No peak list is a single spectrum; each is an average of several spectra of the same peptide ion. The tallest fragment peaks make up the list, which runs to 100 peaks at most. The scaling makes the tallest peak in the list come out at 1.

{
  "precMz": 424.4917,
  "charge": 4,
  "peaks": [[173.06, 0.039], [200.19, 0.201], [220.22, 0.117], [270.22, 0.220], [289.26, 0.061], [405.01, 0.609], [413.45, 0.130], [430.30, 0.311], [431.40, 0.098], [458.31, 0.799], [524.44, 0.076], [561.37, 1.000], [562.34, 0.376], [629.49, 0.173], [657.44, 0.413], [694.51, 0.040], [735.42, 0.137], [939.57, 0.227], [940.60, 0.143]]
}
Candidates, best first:
#1 RLTSAQVLQHSWLR (strong, 90%)
Modified residues: none
Monoisotopic mass: 1693.9376 Da
Share of listed intensity explained: 73%
Backbone bonds with an ion: 5 of 13
Annotated peaks: 561.37 -> y4, 939.57 -> y7, 413.45 -> y10³⁺, 270.22 -> b2, 458.31 -> b4, 657.44 -> b6, 430.30 -> a4, 629.49 -> a6, 562.34 -> y4 isotope, 940.60 -> y7 isotope

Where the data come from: The biological material was derived from Zea mays. Fragmentation: HCD. Fragments were measured at unit resolution, so match them within 0.5 m/z.